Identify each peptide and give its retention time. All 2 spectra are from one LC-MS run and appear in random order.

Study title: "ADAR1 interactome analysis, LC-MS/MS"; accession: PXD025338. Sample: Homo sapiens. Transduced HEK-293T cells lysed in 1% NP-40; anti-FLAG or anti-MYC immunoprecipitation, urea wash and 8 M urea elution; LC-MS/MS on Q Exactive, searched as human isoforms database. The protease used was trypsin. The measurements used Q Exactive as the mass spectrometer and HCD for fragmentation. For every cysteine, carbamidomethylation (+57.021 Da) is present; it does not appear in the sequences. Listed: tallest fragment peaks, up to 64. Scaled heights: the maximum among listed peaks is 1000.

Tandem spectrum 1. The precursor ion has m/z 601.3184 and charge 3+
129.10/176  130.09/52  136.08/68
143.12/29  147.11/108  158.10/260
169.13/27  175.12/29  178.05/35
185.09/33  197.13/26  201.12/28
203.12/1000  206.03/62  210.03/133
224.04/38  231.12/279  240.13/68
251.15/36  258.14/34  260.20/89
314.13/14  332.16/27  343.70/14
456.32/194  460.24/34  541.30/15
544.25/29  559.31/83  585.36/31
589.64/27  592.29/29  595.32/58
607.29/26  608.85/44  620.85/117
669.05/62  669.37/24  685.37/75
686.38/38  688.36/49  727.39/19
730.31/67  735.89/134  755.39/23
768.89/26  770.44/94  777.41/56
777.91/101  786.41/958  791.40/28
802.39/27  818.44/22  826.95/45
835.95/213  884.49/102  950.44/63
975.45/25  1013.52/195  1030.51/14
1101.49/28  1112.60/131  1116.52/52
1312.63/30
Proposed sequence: MVTTEKVENGQEPVIK
ID confidence: confident, 99%
Fragment ions:
147.11 y1+
260.20 y2+
456.32 y4+
585.36 y5+
770.44 y7+
884.49 y8+
1013.52 y9+
1112.60 y10+
620.85 y11++
685.37 y12++
735.89 y13++
786.41 y14++
835.95 y15++
231.12 b2+
332.16 b3+
129.10 y1-H2O+
130.09 y1-NH3+
777.41 y14-H2O++
777.91 y14-NH3++
826.95 y15-H2O++
203.12 a2+
595.32 precursor-H2O+++
169.13 int PV-CO
197.13 int PV
201.12 int VT
240.13 int EK-H2O
258.14 int EK
460.24 int TTEK
Retention time: 34.5 min

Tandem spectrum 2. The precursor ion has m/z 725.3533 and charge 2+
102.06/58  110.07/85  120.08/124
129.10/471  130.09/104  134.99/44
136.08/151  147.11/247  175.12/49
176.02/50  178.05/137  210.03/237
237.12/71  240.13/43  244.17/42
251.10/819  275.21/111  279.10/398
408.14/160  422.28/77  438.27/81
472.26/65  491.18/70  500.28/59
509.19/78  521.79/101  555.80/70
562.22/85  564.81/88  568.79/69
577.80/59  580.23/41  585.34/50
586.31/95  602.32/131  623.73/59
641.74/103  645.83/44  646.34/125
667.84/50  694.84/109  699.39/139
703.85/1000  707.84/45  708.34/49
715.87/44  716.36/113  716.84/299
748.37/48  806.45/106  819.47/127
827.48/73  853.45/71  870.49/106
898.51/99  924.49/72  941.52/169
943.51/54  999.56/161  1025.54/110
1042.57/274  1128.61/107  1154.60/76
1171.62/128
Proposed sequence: DYETAK[+43.0058]NYFKK
ID confidence: probable, 90%
Fragment ions:
147.11 y1+
275.21 y2+
422.28 y3+
585.34 y4+
699.39 y5+
870.49 y6+
941.52 y7+
1042.57 y8+
521.79 y8++
1171.62 y9+
586.31 y9++
667.84 y10++
279.10 b2+
408.14 b3+
509.19 b4+
580.23 b5+
129.10 y1-H2O+
130.09 y1-NH3+
853.45 y6-NH3+
924.49 y7-NH3+
1025.54 y8-NH3+
577.80 y9-NH3++
491.18 b4-H2O+
562.22 b5-H2O+
251.10 a2+
716.36 precursor-H2O++
716.84 precursor-NH3++
102.06 imm. E
120.08 imm. F
136.08 imm. Y
Retention time: 44.1 min